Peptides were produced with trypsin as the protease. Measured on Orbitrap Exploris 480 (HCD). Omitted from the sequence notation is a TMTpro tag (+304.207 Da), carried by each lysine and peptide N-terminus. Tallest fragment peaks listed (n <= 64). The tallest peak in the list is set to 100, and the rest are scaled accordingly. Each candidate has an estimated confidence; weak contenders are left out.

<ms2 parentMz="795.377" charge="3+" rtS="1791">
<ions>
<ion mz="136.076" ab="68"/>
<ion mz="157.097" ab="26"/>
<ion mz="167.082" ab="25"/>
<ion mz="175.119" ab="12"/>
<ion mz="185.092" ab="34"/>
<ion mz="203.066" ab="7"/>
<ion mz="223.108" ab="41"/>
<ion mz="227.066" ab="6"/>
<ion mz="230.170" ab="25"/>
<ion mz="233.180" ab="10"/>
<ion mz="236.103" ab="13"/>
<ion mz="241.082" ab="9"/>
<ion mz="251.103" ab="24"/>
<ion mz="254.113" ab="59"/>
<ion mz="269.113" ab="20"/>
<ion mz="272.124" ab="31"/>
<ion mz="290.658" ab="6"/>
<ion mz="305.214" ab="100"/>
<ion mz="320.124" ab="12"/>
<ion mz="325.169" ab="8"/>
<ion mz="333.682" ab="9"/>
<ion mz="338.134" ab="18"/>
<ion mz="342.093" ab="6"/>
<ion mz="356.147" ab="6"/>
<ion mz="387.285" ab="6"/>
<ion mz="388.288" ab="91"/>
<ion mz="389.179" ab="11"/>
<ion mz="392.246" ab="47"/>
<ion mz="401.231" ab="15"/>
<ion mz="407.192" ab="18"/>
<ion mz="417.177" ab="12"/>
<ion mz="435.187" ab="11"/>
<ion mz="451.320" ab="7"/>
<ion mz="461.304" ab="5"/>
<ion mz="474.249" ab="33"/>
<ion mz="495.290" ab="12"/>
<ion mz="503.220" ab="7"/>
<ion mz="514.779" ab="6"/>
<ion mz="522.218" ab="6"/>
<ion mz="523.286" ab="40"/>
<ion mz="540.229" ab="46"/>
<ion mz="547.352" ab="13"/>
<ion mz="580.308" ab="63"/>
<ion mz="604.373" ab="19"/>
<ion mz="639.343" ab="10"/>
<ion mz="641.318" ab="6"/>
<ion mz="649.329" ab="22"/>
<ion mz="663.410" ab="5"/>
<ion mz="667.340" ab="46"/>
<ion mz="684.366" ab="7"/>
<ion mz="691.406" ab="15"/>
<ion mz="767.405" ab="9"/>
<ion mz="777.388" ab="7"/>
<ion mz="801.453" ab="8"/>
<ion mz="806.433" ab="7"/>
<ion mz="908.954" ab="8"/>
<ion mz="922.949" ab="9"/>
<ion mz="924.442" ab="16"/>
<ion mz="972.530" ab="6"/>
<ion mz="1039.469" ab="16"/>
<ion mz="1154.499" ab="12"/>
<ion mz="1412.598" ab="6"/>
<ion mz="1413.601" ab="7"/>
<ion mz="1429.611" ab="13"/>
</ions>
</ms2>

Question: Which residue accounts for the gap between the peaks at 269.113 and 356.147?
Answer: A residue mass of 87.032, that of serine (S), matches the observed gap of 87.034.

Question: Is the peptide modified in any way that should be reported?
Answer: The answer is no.

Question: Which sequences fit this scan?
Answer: SMGSQEDDSGNKPSSYS (prob. 99%)

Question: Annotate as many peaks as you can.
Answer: 136.076 is Imm-Y, 251.103 is y2-H2O, 254.113 is internal PSS-H2O, 269.113 is y2, 272.124 is internal PSS, 305.214 is intact tag, 338.134 is y3-H2O, 356.147 is y3, 392.246 is b1, 435.187 is internal PSSY, 495.290 is a2, 522.218 is y5-H2O, 523.286 is b2, 540.229 is y5, 580.308 is b3, 604.373 is internal GNK, 639.343 is a4, 649.329 is b4-H2O, 667.340 is b4, 691.406 is internal SGNK, 777.388 is b5-H2O, 922.949 is b12(2+), 924.442 is b6, 972.530 is y6, 1039.469 is b7, 1154.499 is b8, 1412.598 is b11, 1413.601 is b11 isotope